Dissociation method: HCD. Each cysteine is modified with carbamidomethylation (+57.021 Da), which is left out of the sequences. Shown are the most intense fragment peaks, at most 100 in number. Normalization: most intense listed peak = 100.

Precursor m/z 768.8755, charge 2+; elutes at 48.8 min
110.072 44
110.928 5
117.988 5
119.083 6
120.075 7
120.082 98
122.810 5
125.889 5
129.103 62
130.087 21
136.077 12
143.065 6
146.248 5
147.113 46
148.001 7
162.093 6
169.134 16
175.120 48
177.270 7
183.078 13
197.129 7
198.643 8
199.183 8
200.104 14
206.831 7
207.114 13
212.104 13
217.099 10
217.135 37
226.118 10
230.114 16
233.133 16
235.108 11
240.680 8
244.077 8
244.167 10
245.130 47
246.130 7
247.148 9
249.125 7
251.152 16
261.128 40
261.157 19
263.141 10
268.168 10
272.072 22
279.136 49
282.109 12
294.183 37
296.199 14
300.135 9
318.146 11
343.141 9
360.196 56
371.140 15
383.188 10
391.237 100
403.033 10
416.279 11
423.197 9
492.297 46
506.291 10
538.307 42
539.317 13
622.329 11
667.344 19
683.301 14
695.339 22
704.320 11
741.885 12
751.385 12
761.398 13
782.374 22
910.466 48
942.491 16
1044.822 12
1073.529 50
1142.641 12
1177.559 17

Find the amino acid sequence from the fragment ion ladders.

The precursor, m/z 768.8755 with charge state 2+, has neutral mass 1535.736 Da.

y ions in order from the C-terminus, measured from water plus a proton (19.018):
y1 147.113: +128.095 = K
y2 294.183: +147.070 = F
y3 391.237: +97.054 = P
y4 538.307: +147.070 = F
y5 667.344: +129.037 = E
y6 782.374: +115.030 = D
y7 910.466: +128.092 = K
y8 1073.529: +163.063 = Y
What is left from the last y ion to MH+: 463.21 = unidentified residues

So far the sequence reads [gap 463.21]YKDEFPFK, with masses in place of the unread parts.

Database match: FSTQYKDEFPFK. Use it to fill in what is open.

FSTQ accounts for the 463.21 gap (calc. 463.207).
Total: 1535.730 Da calculated, 1535.736 Da from the precursor.

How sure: secure, 99%
Fragment assignments:
| m/z | ion |
|---|---|
| 120.082 | imm(F) |
| 129.103 | y1-18 |
| 130.087 | y1-17 |
| 136.077 | imm(Y) |
| 147.113 | y1 |
| 207.114 | a2 |
| 217.099 | b2-18 |
| 235.108 | b2 |
| 294.183 | y2 |
| 318.146 | b3-18 |
| 391.237 | y3 |
| 538.307 | y4 |
| 667.344 | y5 |
| 695.339 | y11(2+) |
| 782.374 | y6 |
| 910.466 | y7 |
| 1073.529 | y8 |